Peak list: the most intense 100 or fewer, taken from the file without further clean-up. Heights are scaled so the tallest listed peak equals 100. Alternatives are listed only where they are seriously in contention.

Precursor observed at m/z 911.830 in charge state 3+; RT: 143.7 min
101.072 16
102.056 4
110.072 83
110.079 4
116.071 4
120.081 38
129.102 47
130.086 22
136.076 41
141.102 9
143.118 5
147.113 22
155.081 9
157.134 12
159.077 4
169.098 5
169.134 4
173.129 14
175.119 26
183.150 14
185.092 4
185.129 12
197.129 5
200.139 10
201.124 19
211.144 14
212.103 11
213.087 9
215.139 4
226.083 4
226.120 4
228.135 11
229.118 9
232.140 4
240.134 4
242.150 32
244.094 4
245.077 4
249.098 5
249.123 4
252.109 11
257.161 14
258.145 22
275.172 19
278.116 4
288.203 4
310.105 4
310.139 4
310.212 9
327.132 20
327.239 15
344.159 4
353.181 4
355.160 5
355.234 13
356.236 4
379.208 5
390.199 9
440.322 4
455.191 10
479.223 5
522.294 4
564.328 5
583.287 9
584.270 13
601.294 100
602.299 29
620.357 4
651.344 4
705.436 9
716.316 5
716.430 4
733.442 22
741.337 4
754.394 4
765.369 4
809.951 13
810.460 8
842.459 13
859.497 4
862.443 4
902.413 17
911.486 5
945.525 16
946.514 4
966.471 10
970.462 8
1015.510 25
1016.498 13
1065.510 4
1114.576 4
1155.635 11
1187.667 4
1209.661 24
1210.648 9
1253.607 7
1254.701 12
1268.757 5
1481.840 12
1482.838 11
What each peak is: y1+ +K at 147.113 | y2+ +Q at 275.172 | y3+ +D at 390.199 | y5+ +PN at 601.294 | y6+ +D at 716.316 | y8+ +SV at 902.413 | y9+ +I at 1015.510 | y10+ +V at 1114.576 | b2+ +LA at 185.129 | b3+ +G at 242.150 | b4+ +L at 355.234 | b7+ +LQH at 733.442 | b9+ +PD at 945.525 | b11+ +PI at 1155.635 | b12+ +V at 1254.701 | b14+ +IN at 1481.840 | b15++ +H at 809.951 | b16++ +V at 859.497 | y1-H2O+ at 129.102 | y1-NH3+ at 130.086 | y2-H2O+ at 257.161 | y2-NH3+ at 258.145 | y5-H2O+ at 583.287 | y5-NH3+ at 584.270 | a2+ at 157.134 | a4+ at 327.239 | internal IS-CO at 173.129 | internal PI-CO at 183.150 | internal PD-CO at 185.092 | internal IN-CO at 200.139 | internal IS at 201.124 | internal PI at 211.144 | internal PN at 212.103 | internal PD at 213.087 | internal IN at 228.135 | internal DQ at 244.094 | internal NH at 252.109 | internal PDP at 310.139 | internal PIV at 310.212 | internal DPN at 327.132 | internal LQH at 379.208 | internal PNDQ at 455.191 | internal PDPIV at 522.294 | Q immonium at 101.072 | H immonium at 110.072 | b4+ isotope at 356.236 | y5+ isotope at 602.299 | b15++ isotope at 810.460 | b14+ isotope at 1482.838
Candidate sequences:
1. LAGLLQHPDPIVINHVISVDPNDQK with an M+1 precursor, probability 0.90
Theoretical neutral mass: 2731.4657 Da
Share of listed intensity explained: 68%
Cleavages seen: 16 of 24
From protein: SWI/SNF-related matrix-associated actin-dependent regulator of chromatin subfamily D member 2 (SMARCD2, Q92925)
Protein's organism: Homo sapiens
Order not shown by the fragments: L1-A2, L5-H7, P8-D9, P10-I11, I13-N14, S18-V19, P21-N22

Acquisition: The origin of the sample is Homo sapiens. Experimental condition: strain: primary human umbilical vein endothelial cells (HUVEC); material: cells; extract: nuclear protein fraction; treatment: untreated control; method: Q Exactive, data-dependent label-free. Cleavage enzyme: trypsin. Fragmentation | HCD.